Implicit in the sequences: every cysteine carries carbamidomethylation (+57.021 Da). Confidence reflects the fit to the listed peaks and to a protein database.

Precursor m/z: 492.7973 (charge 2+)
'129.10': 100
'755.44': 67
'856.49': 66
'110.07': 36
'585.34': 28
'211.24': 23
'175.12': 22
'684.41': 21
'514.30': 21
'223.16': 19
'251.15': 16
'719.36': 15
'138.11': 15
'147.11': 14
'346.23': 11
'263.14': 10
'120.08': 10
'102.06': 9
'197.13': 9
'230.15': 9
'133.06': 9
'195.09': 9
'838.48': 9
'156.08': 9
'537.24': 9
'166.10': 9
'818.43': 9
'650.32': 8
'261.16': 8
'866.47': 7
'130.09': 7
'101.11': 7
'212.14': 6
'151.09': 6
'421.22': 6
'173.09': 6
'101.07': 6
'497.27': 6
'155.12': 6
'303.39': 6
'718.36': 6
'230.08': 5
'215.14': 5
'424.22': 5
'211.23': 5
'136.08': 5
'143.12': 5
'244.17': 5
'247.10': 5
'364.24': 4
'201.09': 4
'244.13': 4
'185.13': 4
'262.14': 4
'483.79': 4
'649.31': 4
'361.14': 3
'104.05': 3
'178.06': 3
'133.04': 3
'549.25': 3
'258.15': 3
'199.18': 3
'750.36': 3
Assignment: KTAVAPIER (prob. 99%)
Elemental formula: C43H77N13O13; Precursor mass error: +3.7 ppm; Intensity explained: 36%; Bond coverage: 6 of 8; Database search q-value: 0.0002; Observed mass: 983.580 Da
Assignments: a1 = 101.11 | immonium E = 102.06 | y1 = 175.12 | b2-H2O = 212.14 | b2 = 230.15 | p-H2O(2+) = 483.79 | y4-NH3 = 497.27 | y4 = 514.30 | y5 = 585.34 | y6 = 684.41 | y7 = 755.44 | y8-H2O = 838.48 | y8 = 856.49

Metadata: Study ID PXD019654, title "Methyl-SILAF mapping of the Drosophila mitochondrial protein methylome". Derived from Drosophila melanogaster. Enzyme: trypsin. Ions fragmented via HCD.